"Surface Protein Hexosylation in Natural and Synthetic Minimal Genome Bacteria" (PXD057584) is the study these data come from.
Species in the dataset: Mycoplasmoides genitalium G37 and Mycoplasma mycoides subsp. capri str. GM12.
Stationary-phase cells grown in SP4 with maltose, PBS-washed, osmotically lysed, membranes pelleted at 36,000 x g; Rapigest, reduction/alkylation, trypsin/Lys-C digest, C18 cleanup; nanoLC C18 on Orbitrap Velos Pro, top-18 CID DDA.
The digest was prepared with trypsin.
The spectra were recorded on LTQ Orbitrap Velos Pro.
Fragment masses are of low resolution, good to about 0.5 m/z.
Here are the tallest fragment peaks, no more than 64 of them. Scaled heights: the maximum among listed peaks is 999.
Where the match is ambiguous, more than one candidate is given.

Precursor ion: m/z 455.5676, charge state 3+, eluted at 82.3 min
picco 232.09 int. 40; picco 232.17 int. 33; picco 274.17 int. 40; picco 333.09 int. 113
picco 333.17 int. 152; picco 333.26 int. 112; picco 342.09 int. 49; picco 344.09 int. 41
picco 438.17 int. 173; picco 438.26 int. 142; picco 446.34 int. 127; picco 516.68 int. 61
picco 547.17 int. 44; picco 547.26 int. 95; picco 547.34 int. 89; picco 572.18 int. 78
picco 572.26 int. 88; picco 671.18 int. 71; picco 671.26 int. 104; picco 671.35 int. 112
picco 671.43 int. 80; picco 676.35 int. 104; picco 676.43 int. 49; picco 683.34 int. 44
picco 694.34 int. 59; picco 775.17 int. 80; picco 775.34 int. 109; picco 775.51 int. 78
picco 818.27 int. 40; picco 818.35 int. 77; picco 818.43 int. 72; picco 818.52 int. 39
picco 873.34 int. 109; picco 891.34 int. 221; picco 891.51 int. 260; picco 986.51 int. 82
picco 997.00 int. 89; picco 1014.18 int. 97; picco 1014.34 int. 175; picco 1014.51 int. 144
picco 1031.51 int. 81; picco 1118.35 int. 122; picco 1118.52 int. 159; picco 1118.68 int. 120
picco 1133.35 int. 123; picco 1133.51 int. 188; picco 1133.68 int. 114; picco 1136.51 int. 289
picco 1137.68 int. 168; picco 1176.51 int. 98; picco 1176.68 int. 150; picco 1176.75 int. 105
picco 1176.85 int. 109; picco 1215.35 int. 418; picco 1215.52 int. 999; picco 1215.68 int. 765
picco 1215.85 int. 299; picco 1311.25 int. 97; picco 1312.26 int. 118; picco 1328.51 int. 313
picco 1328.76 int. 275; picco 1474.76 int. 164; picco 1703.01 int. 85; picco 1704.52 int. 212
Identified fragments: {"y2": 232.09, "y3": 333.17, "y5": 547.26, "y5²⁺": 274.17, "y6": 694.34, "y10": 1136.51, "b5": 572.26, "b6": 671.35, "b7": 818.35, "b9²⁺": 516.68, "b10": 1133.51, "y6-H2O": 676.35, "y7-H2O": 775.51, "y10-H2O": 1118.52, "b9-H2O": 1014.51, "y4 or y8-NH3²⁺": 446.34, "y10 M+1": 1137.68}
Proposed peptides: {"MPVEDVFTITGR": "very high"}
PTMs: none
Elemental formula: C60H97N15O19S
Theoretical neutral mass: 1363.6806 Da
Protein: Elongation factor Tu (tuf, Q6MU81)
Protein positions: 213-224
Measured neutral mass: 1363.681 Da
Peptide ends: one end was not made by the enzyme